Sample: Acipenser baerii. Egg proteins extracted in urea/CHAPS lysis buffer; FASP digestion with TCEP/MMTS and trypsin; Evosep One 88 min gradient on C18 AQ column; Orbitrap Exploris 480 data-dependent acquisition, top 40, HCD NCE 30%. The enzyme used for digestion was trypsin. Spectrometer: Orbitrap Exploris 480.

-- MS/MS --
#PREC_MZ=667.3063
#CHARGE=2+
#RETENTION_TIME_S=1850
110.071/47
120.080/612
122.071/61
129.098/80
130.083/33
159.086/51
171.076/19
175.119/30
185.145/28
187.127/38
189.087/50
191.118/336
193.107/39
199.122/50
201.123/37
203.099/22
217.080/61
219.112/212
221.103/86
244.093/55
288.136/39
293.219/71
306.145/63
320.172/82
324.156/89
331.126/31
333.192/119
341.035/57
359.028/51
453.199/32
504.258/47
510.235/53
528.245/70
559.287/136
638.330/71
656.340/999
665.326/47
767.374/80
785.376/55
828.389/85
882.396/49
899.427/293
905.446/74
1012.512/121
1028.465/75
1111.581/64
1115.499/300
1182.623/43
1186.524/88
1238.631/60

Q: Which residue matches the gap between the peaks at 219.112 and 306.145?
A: Taking the difference yields 87.033, in agreement with serine (S), residue mass 87.032.

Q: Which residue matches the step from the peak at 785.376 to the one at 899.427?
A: gap=114.051; residue=asparagine (N); residue mass=114.043

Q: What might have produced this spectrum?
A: {"FASENEPPEWK": "99%"}

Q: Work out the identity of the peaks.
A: 333.192 = y(2); 559.287 = y(4); 656.340 = y(5); 785.376 = y(6); 899.427 = y(7); 1028.465 = y(8); 1115.499 = y(9); 219.112 = b(2); 306.145 = b(3); 638.330 = y(5)-H2O; 767.374 = y(6)-H2O; 882.396 = y(7)-NH3; 288.136 = b(3)-H2O; 191.118 = a(2); 189.087 = internal SE-CO; 217.080 = internal SE; 244.093 = internal EN; 324.156 = internal EPP; 331.126 = internal SEN; 453.199 = internal EPPE; 510.235 = internal PPEW; 120.080 = imm. F

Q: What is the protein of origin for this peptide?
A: Ran-specific GTPase-activating protein (EOD39_18419, A0A444V0S2, Acipenser ruthenus), residues 224 to 234 (other genes whose proteins hold it: 1).

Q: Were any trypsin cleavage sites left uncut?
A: Count: 0.